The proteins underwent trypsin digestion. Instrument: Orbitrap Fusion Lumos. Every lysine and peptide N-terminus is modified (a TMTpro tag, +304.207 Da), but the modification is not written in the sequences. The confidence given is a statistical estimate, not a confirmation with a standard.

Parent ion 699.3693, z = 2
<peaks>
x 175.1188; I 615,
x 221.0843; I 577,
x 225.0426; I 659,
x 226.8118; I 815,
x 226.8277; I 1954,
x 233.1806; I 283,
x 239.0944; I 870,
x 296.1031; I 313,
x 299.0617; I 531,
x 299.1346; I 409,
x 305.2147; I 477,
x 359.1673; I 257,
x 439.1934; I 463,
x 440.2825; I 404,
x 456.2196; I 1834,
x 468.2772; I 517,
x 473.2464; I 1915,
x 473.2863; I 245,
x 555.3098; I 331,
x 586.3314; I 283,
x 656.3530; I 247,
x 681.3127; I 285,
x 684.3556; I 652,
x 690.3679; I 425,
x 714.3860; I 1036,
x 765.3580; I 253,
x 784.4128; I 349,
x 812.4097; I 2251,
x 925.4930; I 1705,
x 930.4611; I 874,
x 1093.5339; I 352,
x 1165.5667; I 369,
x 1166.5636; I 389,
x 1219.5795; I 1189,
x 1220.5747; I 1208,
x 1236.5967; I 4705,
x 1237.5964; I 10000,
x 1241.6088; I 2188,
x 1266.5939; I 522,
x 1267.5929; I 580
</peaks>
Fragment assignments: y1 +R 175.1188, y4 +PNS 473.2464, y5 +I 586.3314, y6 +Q 714.3860, y8 +SE 930.4611, b1 +Y 468.2772, b2 +S 555.3098, b3 +E 684.3556, b4 +Q 812.4097, b5 +I 925.4930, y3-NH3 359.1673, y4-NH3 456.2196, a1 440.2825, a3 656.3530, a4 784.4128, prec-H2O(2+) 690.3679, internal-PNS 299.1346, tag ion 305.2147
What it could be: {"YSEQIPNSR": "99%"}
Mods: only the fixed ones | Molecular formula: C54[13C]7H97N15[15N]2O20 | Theoretical neutral mass: 1396.7271 Da | Mass error: -2.2 ppm | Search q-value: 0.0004 | Precursor neutral mass: 1396.724 Da | Order not shown by the fragments: P6-S8